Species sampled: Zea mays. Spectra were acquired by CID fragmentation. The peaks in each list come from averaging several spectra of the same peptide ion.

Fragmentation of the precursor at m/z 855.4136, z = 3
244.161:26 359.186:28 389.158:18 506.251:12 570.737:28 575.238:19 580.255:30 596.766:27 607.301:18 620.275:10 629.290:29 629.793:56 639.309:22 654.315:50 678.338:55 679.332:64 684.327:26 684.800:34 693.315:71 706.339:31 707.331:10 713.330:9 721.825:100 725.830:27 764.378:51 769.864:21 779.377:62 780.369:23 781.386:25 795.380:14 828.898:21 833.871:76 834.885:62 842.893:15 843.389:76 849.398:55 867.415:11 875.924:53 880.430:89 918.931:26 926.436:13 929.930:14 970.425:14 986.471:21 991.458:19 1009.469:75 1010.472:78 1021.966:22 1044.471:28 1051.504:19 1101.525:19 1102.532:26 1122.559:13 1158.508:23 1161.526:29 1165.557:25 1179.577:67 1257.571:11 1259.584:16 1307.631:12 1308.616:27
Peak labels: [(244.161, "y2 +PK"), (359.186, "y3 +D"), (506.251, "y4 +F"), (607.301, "y5 +T"), (678.338, "y6 +A"), (779.377, "y7 +T"), (880.430, "y8 +T"), (1009.469, "y9 +E"), (1122.559, "y10 +L"), (1179.577, "y11 +G"), (1307.631, "y12 +Q"), (654.315, "y12(2+)"), (929.930, "y18(2+)"), (986.471, "y19(2+) +L"), (1101.525, "y21(2+) +TE"), (1165.557, "y22(2+) +Q"), (706.339, "b6"), (1044.471, "b10"), (1158.508, "b11 +N"), (1257.571, "b12 +V"), (629.290, "b12(2+)"), (693.315, "b13(2+) +Q"), (721.825, "b14(2+) +G"), (842.893, "b16(2+) +LE"), (991.458, "y9-H2O"), (795.380, "y15-H2O(2+)"), (575.238, "b5-H2O"), (570.737, "b11-H2O(2+)"), (620.275, "b12-H2O(2+)"), (684.327, "b13-H2O(2+)"), (684.800, "b13-NH3(2+)"), (713.330, "b14-NH3(2+)"), (769.864, "b15-NH3(2+)"), (833.871, "b16-H2O(2+)"), (970.425, "b19-H2O(2+)"), (849.398, "parent-H2O(3+)"), (707.331, "b6 isotope"), (780.369, "y7 isotope"), (1010.472, "y9 isotope")]
Proposed peptide: YAQTELGHGSNVQGLETTATFDPK, probability 99%
Modified residues: none
Explained intensity: 65%
Backbone bonds with an ion: 17 of 23
Order not shown by the fragments: Y1-A2, T4-E5, G7-S10, P23-K24